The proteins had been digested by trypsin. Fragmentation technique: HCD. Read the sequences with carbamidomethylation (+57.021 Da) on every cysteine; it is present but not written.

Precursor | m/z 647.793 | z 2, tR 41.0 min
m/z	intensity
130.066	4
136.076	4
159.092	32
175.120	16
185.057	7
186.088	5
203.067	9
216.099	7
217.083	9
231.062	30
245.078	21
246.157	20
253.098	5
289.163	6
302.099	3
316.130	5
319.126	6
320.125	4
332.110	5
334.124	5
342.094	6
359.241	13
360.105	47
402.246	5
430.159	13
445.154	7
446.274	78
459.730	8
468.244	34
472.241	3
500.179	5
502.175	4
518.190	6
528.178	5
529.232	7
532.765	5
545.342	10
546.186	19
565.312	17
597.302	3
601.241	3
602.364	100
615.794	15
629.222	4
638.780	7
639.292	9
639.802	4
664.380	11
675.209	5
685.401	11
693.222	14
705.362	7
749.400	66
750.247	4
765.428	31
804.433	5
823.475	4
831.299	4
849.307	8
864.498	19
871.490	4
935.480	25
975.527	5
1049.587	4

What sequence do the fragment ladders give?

The 2+ precursor at m/z 647.793 corresponds to a neutral mass of 1293.571 Da.

Here is the y series, read from the C-terminus and starting from water plus a proton (19.018):
y1 175.120: +156.102 = R
y2 246.157: +71.037 = A
y3 359.241: +113.084 = L/I
y4 446.274: +87.033 = S
y5 545.342: +99.068 = V
y6 602.364: +57.022 = G
y7 749.400: +147.036 = M(+15.99)
y8 935.480: +186.080 = W
The whole peptide (MH+) lies 359.10 above the last y ion, matching a gap, left open

Stepping through the b ions from the N-terminus, beginning from a proton (1.007):
b2 231.062: +230.055 = a mass that would fit D + D
b3 360.105: +129.043 = E
b4 546.186: +186.081 = W
b5 693.222: +147.036 = M(+15.99)
b6 750.247: +57.025 = G
b7 849.307: +99.060 = V

What the steps support is [230.055]EWM[+15.9949]GVSLAR; they leave the rest open. Leu and Ile weigh the same, so both are written L.

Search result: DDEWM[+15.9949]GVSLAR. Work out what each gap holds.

230.055 Da is DD, whose residues add up to 230.054.
The whole peptide comes to 1293.566 Da, against 1293.571 measured.

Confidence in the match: 99%
Peak annotations: 175.120 y1 +R, 246.157 y2 +A, 359.241 y3 +L, 446.274 y4 +S, 545.342 y5 +V, 602.364 y6 +G, 749.400 y7 +M[+15.9949], 935.480 y8 +W, 468.244 y8++, 532.765 y9++ +E, 231.062 b2 +DD, 360.105 b3 +E, 546.186 b4 +W, 693.222 b5 +M[+15.9949], 750.247 b6 +G, 849.307 b7 +V, 685.401 y7-CH4SO, 459.730 y8-NH3++, 342.094 b3-H2O, 528.178 b4-H2O, 629.222 b5-CH4SO, 675.209 b5-H2O, 831.299 b7-H2O, 203.067 a2, 332.110 a3, 518.190 a4, 615.794 precursor-CH4SO++, 217.083 int(DE-CO), 245.078 int(DE), 316.130 int(EW), 334.124 int(WM[+15.9949]), 159.092 imm(W)